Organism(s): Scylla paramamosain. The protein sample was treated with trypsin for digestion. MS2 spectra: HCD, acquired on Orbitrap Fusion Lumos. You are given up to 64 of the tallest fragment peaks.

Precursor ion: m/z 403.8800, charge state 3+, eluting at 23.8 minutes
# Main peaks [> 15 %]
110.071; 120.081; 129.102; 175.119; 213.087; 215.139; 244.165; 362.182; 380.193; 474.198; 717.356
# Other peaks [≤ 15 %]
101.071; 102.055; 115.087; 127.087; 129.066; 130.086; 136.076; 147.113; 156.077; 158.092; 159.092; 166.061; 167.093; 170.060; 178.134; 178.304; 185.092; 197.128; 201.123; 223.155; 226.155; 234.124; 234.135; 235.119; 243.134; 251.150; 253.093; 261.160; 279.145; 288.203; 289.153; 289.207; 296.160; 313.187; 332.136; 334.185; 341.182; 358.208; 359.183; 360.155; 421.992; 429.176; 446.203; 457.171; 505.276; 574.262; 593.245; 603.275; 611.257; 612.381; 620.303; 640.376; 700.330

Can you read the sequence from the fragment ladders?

The uncharged mass of the precursor at m/z 403.8800 (3+) is 1208.618 Da.

y ions read from the C-terminal end; the starting point is water plus a proton (19.018):
y1 147.113: +128.095 = K
y2 244.165: +97.052 = P
y3 358.208: +114.043 = N
y4 505.276: +147.068 = F
y5 620.303: +115.027 = D
y6 717.356: +97.053 = P
Difference between MH+ and the last y ion: 492.27 = a gap, not read here

Result: {492.27}PDFNPK, incomplete where a mass is shown.

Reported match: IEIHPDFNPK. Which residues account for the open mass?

The gap of 492.27 is IEIH, calculated 492.270.
Total: 1208.619 Da calculated, 1208.618 Da from the precursor.

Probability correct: 95%
Labelled peaks:
- y1, 147.113
- y2, 244.165
- y3, 358.208
- y4, 505.276
- y5, 620.303
- y6, 717.356
- y6++, 359.183
- b2, 243.134
- y1-H2O, 129.102
- y1-NH3, 130.086
- y2-H2O, 226.155
- y3-NH3, 341.182
- y5-NH3, 603.275
- y6-NH3, 700.330
- a2, 215.139
- int(PD-CO), 185.092
- int(PD), 213.087
- int(IH-CO), 223.155
- int(HP), 235.119
- int(IH), 251.150
- int(PDF), 360.155
- int(EIH-H2O), 362.182
- int(EIH), 380.193
- int(PDFN), 474.198
- immonium E, 102.055
- immonium H, 110.071
- immonium F, 120.081